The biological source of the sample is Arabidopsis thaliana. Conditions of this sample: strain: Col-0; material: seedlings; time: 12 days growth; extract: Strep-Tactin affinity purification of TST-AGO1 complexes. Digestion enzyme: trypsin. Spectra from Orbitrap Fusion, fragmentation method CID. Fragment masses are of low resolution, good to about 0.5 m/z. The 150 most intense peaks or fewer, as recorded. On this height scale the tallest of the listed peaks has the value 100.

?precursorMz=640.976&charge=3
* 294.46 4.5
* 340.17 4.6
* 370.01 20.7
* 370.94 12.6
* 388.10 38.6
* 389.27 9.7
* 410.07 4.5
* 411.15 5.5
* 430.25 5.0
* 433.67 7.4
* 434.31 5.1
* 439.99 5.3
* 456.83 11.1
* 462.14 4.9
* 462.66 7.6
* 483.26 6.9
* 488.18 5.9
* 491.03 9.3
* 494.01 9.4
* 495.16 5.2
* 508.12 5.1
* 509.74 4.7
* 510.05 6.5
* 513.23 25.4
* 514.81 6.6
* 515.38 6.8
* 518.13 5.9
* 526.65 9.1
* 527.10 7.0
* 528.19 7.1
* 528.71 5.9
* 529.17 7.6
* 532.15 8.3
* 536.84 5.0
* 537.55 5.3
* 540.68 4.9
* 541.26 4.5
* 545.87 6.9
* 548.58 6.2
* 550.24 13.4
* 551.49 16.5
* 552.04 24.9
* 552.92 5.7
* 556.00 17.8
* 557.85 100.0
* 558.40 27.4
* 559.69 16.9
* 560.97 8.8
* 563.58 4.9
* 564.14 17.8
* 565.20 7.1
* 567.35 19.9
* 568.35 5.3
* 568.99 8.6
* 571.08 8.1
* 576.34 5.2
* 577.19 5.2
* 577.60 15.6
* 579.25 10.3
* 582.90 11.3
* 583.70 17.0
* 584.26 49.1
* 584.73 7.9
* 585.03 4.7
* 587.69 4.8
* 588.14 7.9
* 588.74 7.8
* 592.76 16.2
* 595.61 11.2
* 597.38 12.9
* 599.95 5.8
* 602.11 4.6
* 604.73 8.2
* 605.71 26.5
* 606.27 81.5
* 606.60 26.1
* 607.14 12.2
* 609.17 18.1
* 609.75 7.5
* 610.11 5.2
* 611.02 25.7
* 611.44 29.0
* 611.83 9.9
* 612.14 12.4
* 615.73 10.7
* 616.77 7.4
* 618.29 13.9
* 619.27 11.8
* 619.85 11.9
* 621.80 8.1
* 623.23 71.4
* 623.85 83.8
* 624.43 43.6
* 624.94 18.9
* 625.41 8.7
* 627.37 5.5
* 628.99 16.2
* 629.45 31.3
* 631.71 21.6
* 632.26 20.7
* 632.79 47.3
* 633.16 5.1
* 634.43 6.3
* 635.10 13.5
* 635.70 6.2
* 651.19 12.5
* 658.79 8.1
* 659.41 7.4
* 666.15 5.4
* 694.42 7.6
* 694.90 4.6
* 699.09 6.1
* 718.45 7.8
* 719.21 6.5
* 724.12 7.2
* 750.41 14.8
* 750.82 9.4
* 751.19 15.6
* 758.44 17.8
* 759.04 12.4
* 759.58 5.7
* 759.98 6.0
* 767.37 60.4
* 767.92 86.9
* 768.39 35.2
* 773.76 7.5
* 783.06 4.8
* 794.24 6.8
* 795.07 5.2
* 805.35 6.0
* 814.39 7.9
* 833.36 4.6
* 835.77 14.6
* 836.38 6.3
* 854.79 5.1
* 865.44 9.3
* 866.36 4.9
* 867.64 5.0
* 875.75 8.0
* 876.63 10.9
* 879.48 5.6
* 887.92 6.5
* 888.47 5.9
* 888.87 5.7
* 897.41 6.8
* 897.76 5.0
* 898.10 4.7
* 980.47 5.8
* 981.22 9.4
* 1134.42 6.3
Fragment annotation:
865.44 → y8+
980.47 → y9+
491.03 → y9++
767.37 → y14++
557.85 → y15+++
388.10 → b3+
592.76 → b11++
750.41 → b14++
635.10 → precursor-H2O+++
389.27 → b3+ 13C
866.36 → y8+ 13C
Candidate sequences: {"SYHPDVNKDAGAEDKFK": 0.99}
Modifications: none | Theoretical neutral mass: 1919.9014 Da | Intensity explained: 14% | Neutral mass: 1919.906 Da | Residues the ladder does not order: S1-Y2, P4-K8, A10-G11, A12-D14, K15-K17